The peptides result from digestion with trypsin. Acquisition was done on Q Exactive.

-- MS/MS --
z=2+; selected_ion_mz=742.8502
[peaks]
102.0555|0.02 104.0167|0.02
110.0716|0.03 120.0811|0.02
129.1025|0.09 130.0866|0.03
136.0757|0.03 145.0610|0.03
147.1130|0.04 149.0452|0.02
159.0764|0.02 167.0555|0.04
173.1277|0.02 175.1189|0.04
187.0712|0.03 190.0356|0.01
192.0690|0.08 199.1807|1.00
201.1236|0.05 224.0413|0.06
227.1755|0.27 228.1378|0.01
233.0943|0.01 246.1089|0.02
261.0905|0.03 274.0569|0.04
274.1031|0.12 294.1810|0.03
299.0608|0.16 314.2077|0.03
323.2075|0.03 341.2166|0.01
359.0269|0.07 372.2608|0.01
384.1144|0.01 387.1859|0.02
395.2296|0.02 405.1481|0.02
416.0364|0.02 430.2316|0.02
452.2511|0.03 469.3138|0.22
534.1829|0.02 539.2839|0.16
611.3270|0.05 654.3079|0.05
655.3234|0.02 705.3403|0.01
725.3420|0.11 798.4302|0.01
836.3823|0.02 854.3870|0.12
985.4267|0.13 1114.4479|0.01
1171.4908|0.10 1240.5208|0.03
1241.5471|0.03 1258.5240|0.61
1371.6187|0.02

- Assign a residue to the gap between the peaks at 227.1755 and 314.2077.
  Delta = 87.0322; match: serine (S) (residue mass 87.0320).

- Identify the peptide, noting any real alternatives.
  IISGEMEADSGTFK (99%)

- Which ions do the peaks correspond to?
  y1	147.1130
y2	294.1810
y3	395.2296
y4	452.2511
y5	539.2839
y6	654.3079
y7	725.3420
y8	854.3870
y9	985.4267
y11	1171.4908
y12	1258.5240
y13	1371.6187
b2	227.1755
b3	314.2077
y1-H2O	129.1025
y1-NH3	130.0866
y8-H2O	836.3823
y12-H2O	1240.5208
a2	199.1807
int. SG	145.0610
int. GT	159.0764
int. IS-CO	173.1277
int. GE	187.0712
int. IS	201.1236
int. EM-CO	233.0943
int. SGT	246.1089
int. EM	261.0905
int. SGE	274.1031
int. ISGE	387.1859
immonium E	102.0555
immonium F	120.0811

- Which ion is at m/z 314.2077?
  Assignment for m/z 314.2077: b3, i.e. the first 3 residues (IIS), charge 1+.